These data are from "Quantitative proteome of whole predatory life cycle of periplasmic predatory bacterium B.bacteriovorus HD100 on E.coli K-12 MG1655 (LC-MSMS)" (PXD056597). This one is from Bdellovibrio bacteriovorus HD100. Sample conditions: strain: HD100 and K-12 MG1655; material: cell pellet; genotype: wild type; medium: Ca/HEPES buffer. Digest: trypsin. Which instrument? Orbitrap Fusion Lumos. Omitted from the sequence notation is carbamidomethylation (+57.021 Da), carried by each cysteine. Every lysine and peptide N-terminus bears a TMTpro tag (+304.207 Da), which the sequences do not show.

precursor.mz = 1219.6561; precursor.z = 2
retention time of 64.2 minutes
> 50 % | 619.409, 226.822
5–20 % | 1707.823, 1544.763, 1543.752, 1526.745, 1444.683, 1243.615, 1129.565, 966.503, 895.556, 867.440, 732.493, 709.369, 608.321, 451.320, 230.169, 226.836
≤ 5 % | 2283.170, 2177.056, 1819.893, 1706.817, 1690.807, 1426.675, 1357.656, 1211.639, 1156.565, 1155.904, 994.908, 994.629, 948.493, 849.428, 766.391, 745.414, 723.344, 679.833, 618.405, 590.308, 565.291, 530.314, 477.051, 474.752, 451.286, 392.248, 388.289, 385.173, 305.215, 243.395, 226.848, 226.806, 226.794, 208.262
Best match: STDTGTVYNNSVYIPAK
How sure: high
Molecular formula: C96[13C]14H174N22[15N]4O35
Calculated mass: 2437.2986 Da
Mass error: -0.4 ppm
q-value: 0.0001
Marked peaks: y3 619.409, b3 608.321, b7 966.503, y1 451.320, y4 732.493, b6 867.440, y5 895.556, b8 1129.565, b9 1243.615, b4 709.369, b12 isotope 1544.763, b12 1543.752, b11 1444.683, b12-NH3 1526.745, b5 766.391, b6-H2O 849.428, intact tag 305.215, b13 1706.817, b14 1819.893, b10 1357.656, b7-H2O 948.493, b1 392.248, b11-H2O 1426.675, y6 994.629, b3-H2O 590.308